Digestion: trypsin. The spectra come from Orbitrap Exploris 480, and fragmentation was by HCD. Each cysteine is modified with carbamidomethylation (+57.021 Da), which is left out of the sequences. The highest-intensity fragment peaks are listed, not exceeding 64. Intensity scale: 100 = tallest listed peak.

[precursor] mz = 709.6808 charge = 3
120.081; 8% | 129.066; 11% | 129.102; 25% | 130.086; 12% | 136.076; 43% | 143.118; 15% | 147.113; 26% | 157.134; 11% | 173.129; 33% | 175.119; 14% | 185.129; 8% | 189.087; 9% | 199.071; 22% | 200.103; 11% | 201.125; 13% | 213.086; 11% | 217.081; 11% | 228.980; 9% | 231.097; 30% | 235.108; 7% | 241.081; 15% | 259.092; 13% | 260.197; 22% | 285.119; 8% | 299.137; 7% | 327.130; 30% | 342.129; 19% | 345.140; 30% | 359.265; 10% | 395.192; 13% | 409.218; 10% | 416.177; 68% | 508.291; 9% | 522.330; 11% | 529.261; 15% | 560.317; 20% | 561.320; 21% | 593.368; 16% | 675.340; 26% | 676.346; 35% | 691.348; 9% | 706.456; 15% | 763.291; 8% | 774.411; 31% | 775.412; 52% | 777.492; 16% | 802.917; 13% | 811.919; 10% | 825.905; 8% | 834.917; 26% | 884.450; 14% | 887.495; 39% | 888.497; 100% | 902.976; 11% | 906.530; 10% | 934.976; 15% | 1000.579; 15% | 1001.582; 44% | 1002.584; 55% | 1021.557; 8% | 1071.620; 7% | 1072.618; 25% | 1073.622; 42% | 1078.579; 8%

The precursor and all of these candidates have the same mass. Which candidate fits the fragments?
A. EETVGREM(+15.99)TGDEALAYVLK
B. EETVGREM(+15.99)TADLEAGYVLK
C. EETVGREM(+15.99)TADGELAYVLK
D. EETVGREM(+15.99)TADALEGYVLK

A (EETVGREM(+15.99)TGDEALAYVLK). Matched b and y ions: 14 for A, 9 for B, 11 for C and 9 for D.

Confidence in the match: 99%
Peak identities: {"129.102": "y1-H2O", "130.086": "y1-NH3", "136.076": "immonium Y", "147.113": "y1", "231.097": "a2", "241.081": "b2-H2O", "259.092": "b2", "260.197": "y2", "342.129": "b3-H2O", "359.265": "y3", "522.330": "y4", "593.368": "y5", "706.456": "y6", "777.492": "y7", "802.917": "y15-CH4SO++", "825.905": "y15-H2O++", "834.917": "y15++", "884.450": "y16++", "902.976": "y17-CH4SO++", "906.530": "y8", "934.976": "y17++", "1021.557": "y9", "1078.579": "y10"}